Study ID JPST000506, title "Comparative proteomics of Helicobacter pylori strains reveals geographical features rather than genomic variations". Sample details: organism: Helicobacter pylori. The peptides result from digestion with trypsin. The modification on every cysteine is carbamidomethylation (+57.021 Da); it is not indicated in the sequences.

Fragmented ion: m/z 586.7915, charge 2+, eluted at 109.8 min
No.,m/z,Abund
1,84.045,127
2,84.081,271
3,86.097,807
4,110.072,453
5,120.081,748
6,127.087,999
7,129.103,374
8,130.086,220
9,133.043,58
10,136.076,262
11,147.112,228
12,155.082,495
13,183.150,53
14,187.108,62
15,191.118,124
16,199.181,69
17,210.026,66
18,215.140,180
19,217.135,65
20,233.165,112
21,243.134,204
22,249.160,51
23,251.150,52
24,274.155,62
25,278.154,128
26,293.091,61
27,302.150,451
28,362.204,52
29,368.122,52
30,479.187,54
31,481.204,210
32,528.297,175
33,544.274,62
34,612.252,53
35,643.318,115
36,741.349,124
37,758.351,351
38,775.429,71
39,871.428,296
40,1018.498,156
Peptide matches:
#1 GPFIDDHLMK	0.99
Error: -1.0 ppm | Intensity explained: 78% | Backbone bonds with an ion: 7 of 9 | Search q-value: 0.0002 | Protein match: Small ribosomal subunit protein uS19 (rpsS, P56026) | Residues: 8-17 | Protein's organism: Helicobacter pylori | Precursor neutral mass: 1171.568 Da
Peaks accounted for: y1 +K 147.112, y2 +M 278.154, y4 +HL 528.297, y5 +D 643.318, y6 +D 758.351, y7 +I 871.428, y8 +F 1018.498, b2 +GP 155.082, b3 +F 302.150, y1-H2O 129.103, y1-NH3 130.086, a2 127.087, a3 274.155, HL internal 251.150, DDH internal 368.122, IDDH internal 481.204, imm K-NH3 84.081, imm L/I 86.097, imm H 110.072, imm F 120.081